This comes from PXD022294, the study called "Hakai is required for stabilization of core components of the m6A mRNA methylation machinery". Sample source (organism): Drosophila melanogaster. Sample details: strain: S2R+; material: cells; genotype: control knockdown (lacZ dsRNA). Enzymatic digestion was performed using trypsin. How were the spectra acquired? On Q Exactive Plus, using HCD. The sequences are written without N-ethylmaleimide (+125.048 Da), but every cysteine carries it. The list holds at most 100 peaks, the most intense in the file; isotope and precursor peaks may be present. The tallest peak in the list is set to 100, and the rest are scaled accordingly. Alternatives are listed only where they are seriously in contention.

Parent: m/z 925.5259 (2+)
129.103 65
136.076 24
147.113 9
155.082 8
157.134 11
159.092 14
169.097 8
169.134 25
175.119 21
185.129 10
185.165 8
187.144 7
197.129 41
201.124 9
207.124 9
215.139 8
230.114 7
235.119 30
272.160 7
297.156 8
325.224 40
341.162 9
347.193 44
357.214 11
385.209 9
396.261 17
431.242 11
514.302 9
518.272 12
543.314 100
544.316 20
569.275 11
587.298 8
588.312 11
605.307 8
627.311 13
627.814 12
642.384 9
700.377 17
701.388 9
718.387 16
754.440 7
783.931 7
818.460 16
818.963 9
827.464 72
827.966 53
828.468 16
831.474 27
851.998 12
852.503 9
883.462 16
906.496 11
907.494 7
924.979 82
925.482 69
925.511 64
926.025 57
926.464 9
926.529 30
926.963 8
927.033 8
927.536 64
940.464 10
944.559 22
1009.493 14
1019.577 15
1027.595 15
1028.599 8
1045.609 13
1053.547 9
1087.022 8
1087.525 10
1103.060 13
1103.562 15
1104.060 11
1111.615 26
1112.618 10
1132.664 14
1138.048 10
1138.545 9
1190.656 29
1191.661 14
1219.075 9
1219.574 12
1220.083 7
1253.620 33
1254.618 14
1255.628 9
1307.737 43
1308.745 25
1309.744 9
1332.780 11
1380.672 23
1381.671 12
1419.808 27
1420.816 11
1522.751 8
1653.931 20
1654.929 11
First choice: [+26.0157]-VAPHSSIILTYVPVKAE
Posterior probability: 75%
Ion assignments:
* 136.08 = Y immonium
* 169.10 = internal-AP
* 169.13 = a2
* 187.14 = internal-LT-28
* 197.13 = b2
* 201.12 = internal-SI
* 207.12 = internal-PH-28
* 215.14 = internal-LT
* 235.12 = internal-PH
* 325.22 = internal-PVK
* 347.19 = y3
* 396.26 = internal-PVKA
* 431.24 = b4
* 514.30 = b10-18^2
* 518.27 = b5
* 543.31 = y5
* 544.32 = y5 M+1
* 587.30 = b6-18
* 605.31 = b6
* 642.38 = y6
* 700.38 = b7-18
* 718.39 = b7
* 818.46 = y15-18^2
* 818.96 = y15-18^2 M+1
* 827.46 = y15^2
* 827.97 = y15^2 M+1
* 828.47 = y15^2 M+2
* 831.47 = b8
* 852.00 = b16^2
* 852.50 = b16^2 M+1
* 906.50 = y8
* 907.49 = y8 M+1
* 944.56 = b9
* 1019.58 = y9
* 1027.60 = b10-18
* 1028.60 = b10-18 M+1
* 1045.61 = b10
* 1132.66 = y10
* 1190.66 = b11-18
* 1191.66 = b11-18 M+1
* 1307.74 = b12
* 1308.75 = b12 M+1
* 1309.74 = b12 M+2
* 1332.78 = y12
* 1419.81 = y13
* 1420.82 = y13 M+1
* 1653.93 = y15
* 1654.93 = y15 M+1